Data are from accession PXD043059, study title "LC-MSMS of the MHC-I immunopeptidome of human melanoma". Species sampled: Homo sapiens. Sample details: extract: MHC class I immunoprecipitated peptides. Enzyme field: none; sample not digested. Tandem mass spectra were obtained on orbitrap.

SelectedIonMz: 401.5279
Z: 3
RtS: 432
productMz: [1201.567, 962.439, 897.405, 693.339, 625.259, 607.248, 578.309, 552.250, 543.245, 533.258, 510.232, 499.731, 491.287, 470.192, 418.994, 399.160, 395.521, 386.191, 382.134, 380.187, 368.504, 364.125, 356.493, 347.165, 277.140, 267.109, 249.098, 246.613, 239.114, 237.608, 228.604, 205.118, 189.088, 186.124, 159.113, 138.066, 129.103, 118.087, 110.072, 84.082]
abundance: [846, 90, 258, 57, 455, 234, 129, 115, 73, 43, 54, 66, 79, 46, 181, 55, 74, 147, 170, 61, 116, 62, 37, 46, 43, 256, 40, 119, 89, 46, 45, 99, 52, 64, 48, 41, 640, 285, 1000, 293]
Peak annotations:
K-NH3 immonium 84.082
H immonium 110.072
y1 118.087
internal-GK 186.124
internal-TS 189.088
y2 205.118
a2 239.114
b4-H2O++ 246.613
b2-H2O 249.098
b2 267.109
b3-H2O 364.125
b3 382.134
parent-H2O+++ 395.521
y5 491.287
b9++ 499.731
b4 510.232
y10++ 533.258
b10++ 543.245
y6 578.309
b5-H2O 607.248
b5 625.259
y7 693.339
b8 897.405
Peptide: HEDKDSGKTSV (very strong, 99%)
Modified residues: none | Formula: C48H79N15O21 | Precursor error: +3.6 ppm | Intensity explained: 61% | Backbone bonds with an ion: 9 of 10 | Protein: Endoplasmic reticulum lectin 1 (ERLEC1, Q96DZ1) | Location: 366-376 | Observed mass: 1201.562 Da | Order not fixed by the main ion series: G7-K8